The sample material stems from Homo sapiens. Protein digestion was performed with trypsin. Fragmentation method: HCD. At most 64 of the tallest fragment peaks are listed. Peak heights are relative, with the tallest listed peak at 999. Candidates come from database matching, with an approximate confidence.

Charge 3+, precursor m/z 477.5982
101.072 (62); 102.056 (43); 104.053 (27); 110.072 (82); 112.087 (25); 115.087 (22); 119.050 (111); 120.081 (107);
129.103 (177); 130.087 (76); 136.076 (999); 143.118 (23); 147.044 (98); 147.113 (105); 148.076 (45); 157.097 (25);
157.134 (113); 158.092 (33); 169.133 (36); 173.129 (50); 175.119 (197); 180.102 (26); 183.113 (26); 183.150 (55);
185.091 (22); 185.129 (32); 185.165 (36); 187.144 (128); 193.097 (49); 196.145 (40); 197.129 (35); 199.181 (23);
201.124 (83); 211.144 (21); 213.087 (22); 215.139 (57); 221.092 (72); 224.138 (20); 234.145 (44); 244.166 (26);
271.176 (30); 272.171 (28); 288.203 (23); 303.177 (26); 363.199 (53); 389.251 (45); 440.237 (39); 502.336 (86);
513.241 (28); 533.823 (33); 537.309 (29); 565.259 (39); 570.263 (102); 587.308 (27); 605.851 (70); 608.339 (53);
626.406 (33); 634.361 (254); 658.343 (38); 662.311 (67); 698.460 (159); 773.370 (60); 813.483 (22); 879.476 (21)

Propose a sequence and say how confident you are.
YGGSPRDPVLTLR
Confidence: 99%

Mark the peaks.
112.09	immonium R-NH3
136.08	immonium Y
157.10	internal-SP-CO
158.09	y1-NH3+
169.13	internal-PV-CO
175.12	y1+
185.09	internal-SP
187.14	internal-LT-CO
193.10	a2+
197.13	internal-PV
213.09	internal-DP
215.14	internal-LT
221.09	b2+
271.18	y2-NH3+
288.20	y2+
389.25	y3+
502.34	y4+
533.82	y9++
605.85	y11++
634.36	y12++
698.46	y6+
813.48	y7+

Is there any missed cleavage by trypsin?
The enzyme failed to cut after R6, giving a count of 1.

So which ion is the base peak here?
The ion immonium Y accounts for m/z 136.076: the immonium ion of tyrosine.

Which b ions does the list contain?
b2.